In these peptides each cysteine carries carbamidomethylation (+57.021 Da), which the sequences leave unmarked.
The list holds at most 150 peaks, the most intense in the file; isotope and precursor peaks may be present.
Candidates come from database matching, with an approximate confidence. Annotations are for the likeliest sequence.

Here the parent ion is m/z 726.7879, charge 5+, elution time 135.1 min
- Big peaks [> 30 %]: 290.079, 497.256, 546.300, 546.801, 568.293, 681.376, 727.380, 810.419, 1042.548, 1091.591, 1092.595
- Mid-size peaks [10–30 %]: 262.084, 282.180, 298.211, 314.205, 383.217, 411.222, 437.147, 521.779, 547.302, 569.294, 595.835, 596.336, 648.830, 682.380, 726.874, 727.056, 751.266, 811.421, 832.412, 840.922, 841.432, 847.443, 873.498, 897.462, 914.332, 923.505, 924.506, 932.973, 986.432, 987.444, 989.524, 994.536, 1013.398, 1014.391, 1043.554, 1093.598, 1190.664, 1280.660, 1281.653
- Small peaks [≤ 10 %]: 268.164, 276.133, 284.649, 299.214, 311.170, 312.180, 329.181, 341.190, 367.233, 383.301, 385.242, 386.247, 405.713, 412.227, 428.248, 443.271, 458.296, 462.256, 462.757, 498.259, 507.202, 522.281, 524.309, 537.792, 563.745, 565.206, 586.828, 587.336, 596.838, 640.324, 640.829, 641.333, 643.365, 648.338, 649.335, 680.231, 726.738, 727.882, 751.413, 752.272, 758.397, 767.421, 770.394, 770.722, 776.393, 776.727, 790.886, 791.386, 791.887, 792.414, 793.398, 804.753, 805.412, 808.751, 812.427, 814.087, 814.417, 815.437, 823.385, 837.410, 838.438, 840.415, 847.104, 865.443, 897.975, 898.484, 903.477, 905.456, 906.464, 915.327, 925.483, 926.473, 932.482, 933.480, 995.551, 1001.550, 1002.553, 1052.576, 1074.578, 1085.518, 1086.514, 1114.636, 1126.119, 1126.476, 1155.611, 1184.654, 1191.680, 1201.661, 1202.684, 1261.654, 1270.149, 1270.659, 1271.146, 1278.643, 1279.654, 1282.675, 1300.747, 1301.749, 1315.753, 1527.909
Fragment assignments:
- y2, 312.180
- y3, 383.217
- y4, 497.256
- y5, 568.293
- y5^2, 284.649
- y6, 681.376
- y6^2, 341.190
- y7, 810.419
- y7^2, 405.713
- y8, 923.505
- y8^2, 462.256
- y9, 994.536
- y10, 1091.591
- y10^2, 546.300
- y11, 1190.664
- y11^2, 595.835
- b2, 290.079
- b3, 437.147
- b4, 565.206
- b5, 680.231
- b6, 751.266
- b7, 914.332
- b8, 1013.398
- b9, 1126.476
- b20^3, 776.393
- b21^3, 814.087
- b22^2, 1270.149
- b22^3, 847.104
- y5-NH3^2, 276.133
- y7-H2O, 792.414
- y7-NH3, 793.398
- y10-NH3, 1074.578
- y10-NH3^2, 537.792
- y11-H2O^2, 586.828
- y12-H2O^2, 643.365
- y14-NH3^2, 751.413
- y24-NH3^2, 1300.747
- b22-NH3^2, 1261.654
- a2, 262.084
- internal VPA, 268.164
- internal PAL, 282.180
- internal SIQ-H2O, 311.170
- internal LLS, 314.205
- internal SIQ, 329.181
- internal PALE, 411.222
- internal QSIV, 428.248
- internal PALEI, 524.309
- internal PALE 13C, 412.227
- y8^2 13C, 462.757
- y4 13C, 498.259
- y10^2 13C, 546.801
- y10^2 13C2, 547.302
- y5 13C, 569.294
- y11^2 13C, 596.336
- y11^2 13C2, 596.838
- y6 13C, 682.380
- b6 13C, 752.272
- b20^3 13C, 776.727
- y7 13C, 811.421
- y7 13C2, 812.427
- b21^3 13C, 814.417
- b22^3 13C, 847.443
- b7 13C, 915.327
- y8 13C, 924.506
- y10 13C, 1092.595
- y10 13C2, 1093.598
- b22^2 13C, 1270.659
Potential peptides:
1. CEFQDAYVLLSEKKISSIQSIVPALEIANAHR [high, 99%]
Elemental formula: C161H261N43O50S
Theoretical neutral mass: 3628.8923 Da
Backbone bonds with an ion: 19 of 31
Taxon: Homo sapiens
Order taken from the database: C1-E2, L10-S20, H31-R32

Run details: The study covers Homo sapiens and Mus musculus. The proteins were cleaved with trypsin. MS used: Q Exactive.